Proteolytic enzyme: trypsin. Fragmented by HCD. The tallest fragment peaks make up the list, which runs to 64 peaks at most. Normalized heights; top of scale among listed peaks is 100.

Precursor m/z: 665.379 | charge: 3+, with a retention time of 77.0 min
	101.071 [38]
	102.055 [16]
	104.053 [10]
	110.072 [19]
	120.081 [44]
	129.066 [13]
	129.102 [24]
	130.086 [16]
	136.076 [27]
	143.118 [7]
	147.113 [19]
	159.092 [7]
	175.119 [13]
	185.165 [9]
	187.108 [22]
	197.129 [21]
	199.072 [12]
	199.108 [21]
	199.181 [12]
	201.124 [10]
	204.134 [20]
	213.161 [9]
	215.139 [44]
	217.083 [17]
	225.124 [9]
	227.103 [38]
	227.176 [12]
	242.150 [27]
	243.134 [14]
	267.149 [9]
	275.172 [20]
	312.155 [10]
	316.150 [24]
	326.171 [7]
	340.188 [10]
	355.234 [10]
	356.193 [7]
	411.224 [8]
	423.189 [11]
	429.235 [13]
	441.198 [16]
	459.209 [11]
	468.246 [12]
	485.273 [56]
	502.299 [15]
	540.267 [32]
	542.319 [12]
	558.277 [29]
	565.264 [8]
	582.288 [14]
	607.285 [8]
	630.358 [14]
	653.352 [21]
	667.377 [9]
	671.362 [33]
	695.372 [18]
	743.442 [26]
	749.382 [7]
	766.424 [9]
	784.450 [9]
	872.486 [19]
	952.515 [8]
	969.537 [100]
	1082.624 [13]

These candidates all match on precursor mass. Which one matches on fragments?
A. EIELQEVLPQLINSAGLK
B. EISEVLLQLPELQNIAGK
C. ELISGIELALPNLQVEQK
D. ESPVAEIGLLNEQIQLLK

Best fit: B
Number of matched b and y ions: 2 for A, 15 for B, 3 for C and 2 for D.

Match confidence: 0.99
Peak assignments: y1+ (147.113), y2+ (204.134), y3+ (275.172), y5+ (502.299), y6+ (630.358), y7+ (743.442), y8+ (872.486), y9+ (969.537), y9++ (485.273), y10+ (1082.624), b2+ (243.134), b4+ (459.209), b5+ (558.277), b6+ (671.362), b7+ (784.450), y1-H2O+ (129.102), y1-NH3+ (130.086), y2-NH3+ (187.108), y9-NH3+ (952.515), b2-H2O+ (225.124), b3-H2O+ (312.155), b4-H2O+ (441.198), b5-H2O+ (540.267), b6-H2O+ (653.352), a1+ (102.055), a2+ (215.139), AG internal (129.066), VL-CO internal (185.165), SE-H2O internal (199.072), PE-CO internal (199.108), LL-CO internal (199.181), IS internal (201.124), VL internal (213.161), SE internal (217.083), PE internal (227.103), LL internal (227.176), LQ internal (242.150), SEV internal (316.150), LPE internal (340.188), LLQ internal (355.234), LQN internal (356.193), ISEV internal (429.235), QLPE internal (468.246), PELQN internal (582.288), PELQNI internal (695.372), Imm-Q (101.071)